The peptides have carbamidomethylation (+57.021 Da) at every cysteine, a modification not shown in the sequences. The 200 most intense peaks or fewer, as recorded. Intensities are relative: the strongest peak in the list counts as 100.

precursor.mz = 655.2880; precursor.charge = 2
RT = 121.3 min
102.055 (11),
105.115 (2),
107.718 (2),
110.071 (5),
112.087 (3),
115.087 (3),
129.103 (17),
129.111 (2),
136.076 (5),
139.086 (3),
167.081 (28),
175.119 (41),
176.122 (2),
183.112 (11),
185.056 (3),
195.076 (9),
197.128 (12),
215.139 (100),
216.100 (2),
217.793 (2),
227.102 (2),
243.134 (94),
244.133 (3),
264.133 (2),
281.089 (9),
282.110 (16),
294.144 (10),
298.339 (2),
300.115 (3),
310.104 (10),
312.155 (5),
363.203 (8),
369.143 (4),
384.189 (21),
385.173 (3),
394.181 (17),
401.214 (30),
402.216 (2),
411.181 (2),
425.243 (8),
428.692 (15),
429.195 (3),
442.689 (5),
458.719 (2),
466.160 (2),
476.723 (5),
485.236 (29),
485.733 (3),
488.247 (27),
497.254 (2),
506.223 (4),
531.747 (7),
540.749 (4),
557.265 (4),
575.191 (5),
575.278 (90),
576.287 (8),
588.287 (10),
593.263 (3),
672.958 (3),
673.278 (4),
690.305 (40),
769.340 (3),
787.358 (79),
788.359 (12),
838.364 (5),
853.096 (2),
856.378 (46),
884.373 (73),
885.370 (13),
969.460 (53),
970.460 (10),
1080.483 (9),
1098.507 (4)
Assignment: LEIS[Phospho]PDSSPER, probability 0.99
Formula: C51H85N14O24P | Monoisotopic mass: 1308.5599 Da | Mass error: +1.2 ppm | Cleavages seen: 7 of 10 | Protein: Plakophilin-2 (PKP2, Q99959) | Location: 148-158 | Taxon: Homo sapiens | Precursor neutral mass: 1308.561 Da | Stretches of unproven order: L1-E2, I3-S4, P9-E10
Fragment assignments: [(175.119, "y1"), (401.214, "y3"), (488.247, "y4"), (575.278, "y5"), (690.305, "y6"), (787.358, "y7"), (394.181, "y7^2"), (243.134, "b2"), (384.189, "y3-NH3"), (557.265, "y5-H2O"), (673.278, "y6-NH3"), (856.378, "y8-H3PO4"), (428.692, "y8-H3PO4^2"), (969.460, "y9-H3PO4"), (485.236, "y9-H3PO4^2"), (1098.507, "y10-H3PO4"), (425.243, "b4-H3PO4"), (215.139, "a2"), (227.102, "int. PE"), (281.089, "int. IS[Phospho]"), (102.055, "immonium E"), (112.087, "immonium R-NH3"), (176.122, "y1 iso1"), (402.216, "y3 iso1"), (429.195, "y8-H3PO4^2 iso1"), (485.733, "y9-H3PO4^2 iso1"), (788.359, "y7 iso1"), (970.460, "y9-H3PO4 iso1")]

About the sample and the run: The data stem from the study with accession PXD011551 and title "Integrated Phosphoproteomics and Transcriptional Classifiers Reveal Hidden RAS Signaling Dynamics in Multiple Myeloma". Material from Homo sapiens was analysed. Conditions of this sample: health: multiple myeloma; strain: MM.1S; extract: phosphopeptide enrichment (Fe3+-IMAC). Protease used: trypsin. Tandem mass spectra were obtained on Q Exactive Plus by means of HCD fragmentation.